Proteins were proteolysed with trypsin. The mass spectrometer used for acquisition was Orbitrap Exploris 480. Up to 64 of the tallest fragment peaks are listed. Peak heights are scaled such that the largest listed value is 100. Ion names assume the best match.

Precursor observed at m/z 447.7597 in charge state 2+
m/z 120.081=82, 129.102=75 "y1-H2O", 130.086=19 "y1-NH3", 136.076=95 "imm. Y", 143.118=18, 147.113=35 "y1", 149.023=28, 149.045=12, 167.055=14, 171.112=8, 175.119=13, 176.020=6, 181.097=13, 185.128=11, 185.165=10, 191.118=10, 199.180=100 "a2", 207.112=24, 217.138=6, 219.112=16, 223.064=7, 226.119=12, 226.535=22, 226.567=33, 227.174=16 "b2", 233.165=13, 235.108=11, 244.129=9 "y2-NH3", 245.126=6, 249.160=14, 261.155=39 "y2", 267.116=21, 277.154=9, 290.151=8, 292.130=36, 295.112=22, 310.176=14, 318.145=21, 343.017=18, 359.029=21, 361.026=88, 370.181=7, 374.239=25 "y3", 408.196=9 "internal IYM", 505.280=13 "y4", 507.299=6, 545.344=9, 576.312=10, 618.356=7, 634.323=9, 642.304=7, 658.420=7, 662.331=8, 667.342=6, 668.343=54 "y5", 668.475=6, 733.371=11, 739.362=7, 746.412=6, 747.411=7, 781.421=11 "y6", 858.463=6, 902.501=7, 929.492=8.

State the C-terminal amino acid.
Lysine (K).

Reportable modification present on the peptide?
No modifications to list.

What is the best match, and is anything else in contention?
LIYMLNK (0.99)

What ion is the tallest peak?
Peak m/z 199.180 -> a2: the first 2 residues (LI), charge 1+, minus CO.

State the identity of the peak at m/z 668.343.
m/z 668.343 corresponds to y5, i.e. the last 5 residues (YMLNK), charge 1+.